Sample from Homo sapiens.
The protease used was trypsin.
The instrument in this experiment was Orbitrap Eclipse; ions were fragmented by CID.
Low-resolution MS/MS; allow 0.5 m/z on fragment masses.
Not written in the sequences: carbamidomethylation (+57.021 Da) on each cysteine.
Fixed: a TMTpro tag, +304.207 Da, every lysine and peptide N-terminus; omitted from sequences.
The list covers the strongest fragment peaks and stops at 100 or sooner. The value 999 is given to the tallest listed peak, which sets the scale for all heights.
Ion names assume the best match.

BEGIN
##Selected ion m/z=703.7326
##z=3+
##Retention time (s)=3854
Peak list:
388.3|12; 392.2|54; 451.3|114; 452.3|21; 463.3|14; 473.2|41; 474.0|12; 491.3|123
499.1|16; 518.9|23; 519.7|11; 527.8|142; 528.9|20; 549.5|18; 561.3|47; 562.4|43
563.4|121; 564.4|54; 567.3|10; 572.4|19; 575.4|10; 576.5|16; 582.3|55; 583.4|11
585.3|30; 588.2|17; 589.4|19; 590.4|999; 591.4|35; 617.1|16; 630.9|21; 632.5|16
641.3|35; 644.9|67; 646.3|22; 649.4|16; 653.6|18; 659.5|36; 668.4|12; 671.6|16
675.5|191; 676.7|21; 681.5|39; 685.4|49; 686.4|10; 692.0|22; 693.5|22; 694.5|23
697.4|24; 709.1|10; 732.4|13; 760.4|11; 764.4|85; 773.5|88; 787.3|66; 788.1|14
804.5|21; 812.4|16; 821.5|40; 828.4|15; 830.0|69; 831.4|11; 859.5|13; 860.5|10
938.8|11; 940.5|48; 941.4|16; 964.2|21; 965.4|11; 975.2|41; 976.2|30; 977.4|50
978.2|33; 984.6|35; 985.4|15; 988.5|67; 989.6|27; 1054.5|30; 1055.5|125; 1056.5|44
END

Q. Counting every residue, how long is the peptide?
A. Peptide length = 12 residues.

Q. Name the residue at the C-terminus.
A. K = lysine.

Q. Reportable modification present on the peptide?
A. No, there is none to report.

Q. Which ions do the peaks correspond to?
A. 451.3 [y1], 452.3 [y1 M+1], 561.3 [y6(2+)], 563.4 [b7(2+)], 644.9 [b8(2+)], 646.3 [b3], 675.5 [y8(2+) or y3-H2O], 693.5 [y3], 764.4 [b10-H2O(2+)], 773.5 [b10(2+)], 804.5 [y4-NH3], 821.5 [y4], 830.0 [b11(2+)], 984.6 [y5], 985.4 [y5 M+1], 988.5 [b6], 989.6 [b6 M+1]

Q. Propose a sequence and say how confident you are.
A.
- VLENVEHYQELK [99%]

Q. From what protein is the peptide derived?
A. Alpha-1,3/1,6-mannosyltransferase ALG2 (ALG2, Q9H553), residues 274 to 285.